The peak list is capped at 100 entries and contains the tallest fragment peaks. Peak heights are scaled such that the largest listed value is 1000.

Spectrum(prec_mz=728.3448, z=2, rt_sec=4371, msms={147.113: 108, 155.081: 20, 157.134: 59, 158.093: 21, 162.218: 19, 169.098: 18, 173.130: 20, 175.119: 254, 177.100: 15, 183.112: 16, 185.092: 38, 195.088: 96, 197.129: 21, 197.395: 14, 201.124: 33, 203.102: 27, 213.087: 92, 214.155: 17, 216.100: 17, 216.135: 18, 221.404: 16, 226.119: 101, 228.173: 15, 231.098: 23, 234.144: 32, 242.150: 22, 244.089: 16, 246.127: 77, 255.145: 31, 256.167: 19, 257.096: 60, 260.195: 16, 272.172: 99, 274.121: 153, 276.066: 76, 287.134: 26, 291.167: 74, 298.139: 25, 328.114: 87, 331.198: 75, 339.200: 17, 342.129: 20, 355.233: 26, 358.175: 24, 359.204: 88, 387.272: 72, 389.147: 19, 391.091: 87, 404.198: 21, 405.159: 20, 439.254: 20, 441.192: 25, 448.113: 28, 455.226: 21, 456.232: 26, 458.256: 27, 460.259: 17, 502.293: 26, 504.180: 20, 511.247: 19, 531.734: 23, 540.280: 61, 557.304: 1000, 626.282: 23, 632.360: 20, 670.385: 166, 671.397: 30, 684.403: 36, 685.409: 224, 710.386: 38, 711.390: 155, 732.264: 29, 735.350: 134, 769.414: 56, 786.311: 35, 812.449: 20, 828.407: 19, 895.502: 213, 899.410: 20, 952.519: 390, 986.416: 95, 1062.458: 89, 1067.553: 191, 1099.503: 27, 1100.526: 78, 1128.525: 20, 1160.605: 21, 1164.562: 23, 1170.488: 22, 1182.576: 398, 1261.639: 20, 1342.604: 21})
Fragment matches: 175.119 is y1 | 272.172 is y2 | 359.204 is y3 | 460.259 is y4 | 557.304 is y5 | 670.385 is y6 | 895.502 is y8 | 952.519 is y9 | 1067.553 is y10 | 1182.576 is y11 | 1342.604 is y12 | 274.121 is b2 | 389.147 is b3 | 504.180 is b4 | 786.311 is b7 | 158.093 is y1-NH3 | 255.145 is y2-NH3 | 540.280 is y5-NH3 | 439.254 is y8-H2O++ | 1164.562 is y11-H2O | 246.127 is a2 | 155.081 is int(GP) | 185.092 is int(SP) | 214.155 is int(QL-CO) | 226.119 is int(PQ) | 242.150 is int(QL) | 276.066 is int(C(cam)D) | 339.200 is int(PQL) | 391.091 is int(C(cam)DD) | 448.113 is int(C(cam)DDG)
Sequence: LC(cam)DDGPQLPTSPR - confident, 99%
Molecular formula: C60H98N18O22S | Calculated mass: 1454.6824 Da | Precursor mass error: -5.0 ppm | Bond coverage: 11 of 12 | Taxon: Homo sapiens | Neutral mass: 1454.675 Da | Order taken from the database: P6-Q7

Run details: Source organism: Homo sapiens. Conditions of this sample: material: primary meningeal cells; extract: tryptic digest, total proteome. Proteolysis was carried out with trypsin. Measured on Q Exactive HF.